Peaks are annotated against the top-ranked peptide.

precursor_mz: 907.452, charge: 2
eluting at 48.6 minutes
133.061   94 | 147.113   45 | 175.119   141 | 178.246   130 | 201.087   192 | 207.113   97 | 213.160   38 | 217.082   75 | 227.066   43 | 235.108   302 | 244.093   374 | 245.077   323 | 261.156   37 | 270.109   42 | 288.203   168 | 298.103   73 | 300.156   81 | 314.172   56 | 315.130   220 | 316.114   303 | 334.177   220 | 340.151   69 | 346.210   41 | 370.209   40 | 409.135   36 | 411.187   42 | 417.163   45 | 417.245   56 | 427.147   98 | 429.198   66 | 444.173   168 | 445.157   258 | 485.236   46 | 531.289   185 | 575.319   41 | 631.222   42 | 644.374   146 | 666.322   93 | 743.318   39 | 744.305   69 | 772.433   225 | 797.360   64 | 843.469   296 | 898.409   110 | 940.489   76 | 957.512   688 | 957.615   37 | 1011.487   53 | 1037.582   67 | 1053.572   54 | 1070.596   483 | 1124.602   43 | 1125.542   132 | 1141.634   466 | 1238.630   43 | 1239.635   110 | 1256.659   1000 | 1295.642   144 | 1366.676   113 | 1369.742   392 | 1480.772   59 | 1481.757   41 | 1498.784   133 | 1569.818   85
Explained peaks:
1256.659 y11
957.512 y8
1070.596 y9
1141.634 y10
1369.742 y12
244.093 int NE
245.077 b2
316.114 b3
843.469 y7
445.157 b4
772.433 y6
201.087 int Q[+0.9840]A
531.289 y4
288.203 y2
644.374 y5
175.119 y1
1498.784 y13
1239.635 y11-NH3
427.147 b4-H2O
1569.818 y14
300.156 int IDA
940.489 y8-NH3
217.082 a2
298.103 b3-H2O
744.305 b7
429.198 int AEID
1480.772 y13-H2O
417.245 y3
314.172 int AEI
1053.572 y9-NH3
485.236 int QINE
417.163 a4
1124.602 y10-NH3
227.066 b2-H2O
1481.757 y13-NH3
370.209 int ALNA
Top hit: DQ[+0.9840]AEIDALNAQINELR, 0.90 / DQAEIDALNAQINELR as its M+1 isotope, 0.05
Molecular formula: C75H124N22O30
Calculated mass: 1812.8854 Da
Cleavages seen: 14 of 15
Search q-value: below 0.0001

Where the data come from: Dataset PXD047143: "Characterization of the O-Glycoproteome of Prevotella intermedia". Biological source: Prevotella intermedia ATCC 25611 = DSM 20706. The sample: strain: ATCC 25611. The proteins had been digested by trypsin. Acquisition: HCD on Orbitrap Fusion Lumos.